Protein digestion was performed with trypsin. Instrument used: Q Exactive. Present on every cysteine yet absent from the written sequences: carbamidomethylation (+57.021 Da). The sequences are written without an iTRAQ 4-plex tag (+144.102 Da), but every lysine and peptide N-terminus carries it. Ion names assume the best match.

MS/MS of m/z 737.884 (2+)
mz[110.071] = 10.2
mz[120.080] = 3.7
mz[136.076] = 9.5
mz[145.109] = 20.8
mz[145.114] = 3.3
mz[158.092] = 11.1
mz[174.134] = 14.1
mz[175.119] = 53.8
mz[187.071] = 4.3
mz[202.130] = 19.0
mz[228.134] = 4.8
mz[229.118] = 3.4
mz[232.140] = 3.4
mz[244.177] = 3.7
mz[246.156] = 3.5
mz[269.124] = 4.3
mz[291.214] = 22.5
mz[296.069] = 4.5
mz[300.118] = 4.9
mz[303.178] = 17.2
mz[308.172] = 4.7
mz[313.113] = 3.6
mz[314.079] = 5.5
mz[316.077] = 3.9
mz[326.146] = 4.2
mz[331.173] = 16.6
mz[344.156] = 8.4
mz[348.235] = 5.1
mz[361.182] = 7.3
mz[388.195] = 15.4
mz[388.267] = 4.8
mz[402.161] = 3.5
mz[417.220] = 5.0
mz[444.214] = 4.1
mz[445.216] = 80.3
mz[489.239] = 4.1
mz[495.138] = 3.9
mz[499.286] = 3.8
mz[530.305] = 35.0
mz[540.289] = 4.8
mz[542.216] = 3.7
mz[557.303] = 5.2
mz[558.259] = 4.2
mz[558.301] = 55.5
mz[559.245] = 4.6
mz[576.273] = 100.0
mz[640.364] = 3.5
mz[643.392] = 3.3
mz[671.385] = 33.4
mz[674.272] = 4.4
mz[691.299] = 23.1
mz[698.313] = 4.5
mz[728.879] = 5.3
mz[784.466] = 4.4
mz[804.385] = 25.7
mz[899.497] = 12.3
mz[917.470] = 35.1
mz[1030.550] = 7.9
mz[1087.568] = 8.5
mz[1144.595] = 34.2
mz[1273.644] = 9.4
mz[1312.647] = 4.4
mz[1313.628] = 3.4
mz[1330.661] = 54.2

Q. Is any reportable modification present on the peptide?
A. Yes, list deamidation on N8.

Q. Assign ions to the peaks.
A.
175.119,y1
361.182,y3
489.239,y4
576.273,y5
691.299,y6
804.385,y7
917.470,y8
1030.550,y9
1087.568,y10
1144.595,y11
1273.644,y12
202.130,b1
331.173,b2
388.195,b3
445.216,b4
558.301,b5
671.385,b6
784.466,b7
899.497,b8
158.092,y1-NH3
344.156,y3-NH3
558.259,y5-H2O
559.245,y5-NH3
674.272,y6-NH3
540.289,b5-H2O
174.134,a1
303.178,a2
417.220,a4
530.305,a5
643.392,a6
728.879,prec-H2O++
187.071,internal EG
228.134,internal GGI
229.118,internal IN(+0.98)
402.161,internal SQGE
145.109,intact tag

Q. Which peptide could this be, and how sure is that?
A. GEGGILIN(+0.98)SQGER [99%]

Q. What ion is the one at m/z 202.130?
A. What appears at m/z 202.130 is b1, namely the first residue (G), charge 1+.

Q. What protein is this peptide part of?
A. Succinate dehydrogenase [ubiquinone] flavoprotein subunit, mitochondrial (Sdha, Q8K2B3), residues 313 to 325.